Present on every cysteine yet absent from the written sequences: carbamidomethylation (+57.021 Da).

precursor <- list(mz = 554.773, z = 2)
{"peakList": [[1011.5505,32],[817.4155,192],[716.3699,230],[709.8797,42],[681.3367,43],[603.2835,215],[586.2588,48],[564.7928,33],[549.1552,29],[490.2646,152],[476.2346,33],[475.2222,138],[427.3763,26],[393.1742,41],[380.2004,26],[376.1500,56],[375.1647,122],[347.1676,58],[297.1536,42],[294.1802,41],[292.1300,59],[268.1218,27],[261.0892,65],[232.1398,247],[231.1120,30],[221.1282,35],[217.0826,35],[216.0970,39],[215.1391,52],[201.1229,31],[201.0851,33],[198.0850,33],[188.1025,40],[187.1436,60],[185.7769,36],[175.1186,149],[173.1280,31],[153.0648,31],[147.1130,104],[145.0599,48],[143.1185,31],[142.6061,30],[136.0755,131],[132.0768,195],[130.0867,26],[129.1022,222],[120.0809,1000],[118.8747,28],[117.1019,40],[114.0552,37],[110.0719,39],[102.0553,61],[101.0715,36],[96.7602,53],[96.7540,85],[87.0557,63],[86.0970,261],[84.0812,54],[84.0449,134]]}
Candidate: SGFTLQQDGR, probability 0.99
Modified residues: none | Monoisotopic mass: 1107.5309 Da | Matched intensity: 61% | Backbone bonds with an ion: 8 of 9 | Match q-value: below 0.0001 | Precursor neutral mass: 1107.531 Da | Order not shown by the fragments: S1-G2
Explained peaks:
84.0449,immonium Q-NH3
86.0970,immonium L/I
101.0715,immonium Q
120.0809,immonium F
145.0599,b2
175.1186,y1
187.1436,internal TL-CO
215.1391,internal TL
232.1398,y2
292.1300,b3
347.1676,y3
375.1647,b4-H2O
393.1742,b4
475.2222,y4
490.2646,internal FTLQ
586.2588,y5-NH3
603.2835,y5
716.3699,y6
817.4155,y7

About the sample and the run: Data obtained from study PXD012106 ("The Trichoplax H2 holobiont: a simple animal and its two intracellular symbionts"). Source organism: Trichoplax sp. H2. Sample conditions: material: whole animals. Digested with trypsin. Fragmentation was carried out by HCD, with Q Exactive as the instrument.